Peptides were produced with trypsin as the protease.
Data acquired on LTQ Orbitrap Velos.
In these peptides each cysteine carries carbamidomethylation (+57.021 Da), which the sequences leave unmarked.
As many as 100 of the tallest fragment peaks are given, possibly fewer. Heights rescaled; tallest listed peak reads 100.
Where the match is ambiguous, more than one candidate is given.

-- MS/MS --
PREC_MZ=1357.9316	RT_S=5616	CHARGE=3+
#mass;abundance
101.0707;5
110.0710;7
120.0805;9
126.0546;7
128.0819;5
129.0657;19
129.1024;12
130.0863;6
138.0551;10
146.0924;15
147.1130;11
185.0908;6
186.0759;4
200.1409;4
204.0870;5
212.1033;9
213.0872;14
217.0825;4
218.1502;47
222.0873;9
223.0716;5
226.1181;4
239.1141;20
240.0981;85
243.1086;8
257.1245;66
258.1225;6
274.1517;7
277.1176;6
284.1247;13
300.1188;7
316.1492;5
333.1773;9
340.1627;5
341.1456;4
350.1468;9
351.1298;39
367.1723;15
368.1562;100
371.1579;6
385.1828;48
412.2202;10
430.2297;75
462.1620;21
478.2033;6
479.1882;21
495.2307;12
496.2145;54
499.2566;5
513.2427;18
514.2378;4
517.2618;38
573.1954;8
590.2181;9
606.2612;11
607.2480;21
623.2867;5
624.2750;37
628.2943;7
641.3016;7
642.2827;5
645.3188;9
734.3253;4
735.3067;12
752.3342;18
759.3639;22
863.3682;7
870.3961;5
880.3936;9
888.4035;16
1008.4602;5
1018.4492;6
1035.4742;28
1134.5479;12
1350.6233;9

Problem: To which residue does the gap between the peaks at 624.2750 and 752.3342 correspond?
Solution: It works out to 128.0592, which fits glutamine (Q) (residue mass 128.0586).

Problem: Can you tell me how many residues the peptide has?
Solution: 34 residues in total.

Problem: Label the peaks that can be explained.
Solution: {"147.11": "y1", "218.15": "y2", "333.18": "y3", "430.23": "y4", "517.26": "y5", "645.32": "y6", "759.36": "y7", "888.40": "y8", "1035.47": "y9", "1134.55": "y10", "1350.62": "y12", "240.10": "b2", "368.16": "b3", "496.21": "b4", "624.28": "b5", "752.33": "b6", "880.39": "b7", "1008.46": "b8", "129.10": "y1-H2O", "130.09": "y1-NH3", "200.14": "y2-H2O", "316.15": "y3-NH3", "412.22": "y4-H2O", "499.26": "y5-H2O", "628.29": "y6-NH3", "870.40": "y8-H2O", "1018.45": "y9-NH3", "623.29": "y11-H2O 2+", "222.09": "b2-H2O", "223.07": "b2-NH3", "350.15": "b3-H2O", "351.13": "b3-NH3", "478.20": "b4-H2O", "479.19": "b4-NH3", "606.26": "b5-H2O", "607.25": "b5-NH3", "734.33": "b6-H2O", "735.31": "b6-NH3", "863.37": "b7-NH3", "212.10": "a2", "340.16": "a3", "185.09": "internal SP", "213.09": "internal PD", "217.08": "internal SE", "243.11": "internal NQ", "257.12": "internal QQ", "277.12": "internal FE", "284.12": "internal PDA", "300.12": "internal SPD", "371.16": "internal SPDA", "385.18": "internal QQQ", "513.24": "internal QQQQ", "101.07": "imm. Q", "110.07": "imm. H", "120.08": "imm. F"}

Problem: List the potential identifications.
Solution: [Gln->pyro-Glu]-QQQQQQQQQQQEQQHSSFEDELSEVFENQSPDAK - 0.99

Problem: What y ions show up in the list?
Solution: y1, y2, y3, y4, y5, y6, y7, y8, y9, y10 and y12.

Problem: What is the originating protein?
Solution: Chromogranin-A (Chga, P26339), residues 103 to 136.

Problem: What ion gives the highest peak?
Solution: At m/z 368.1562: b3, corresponding to the first 3 residues (QQQ), charge 1+.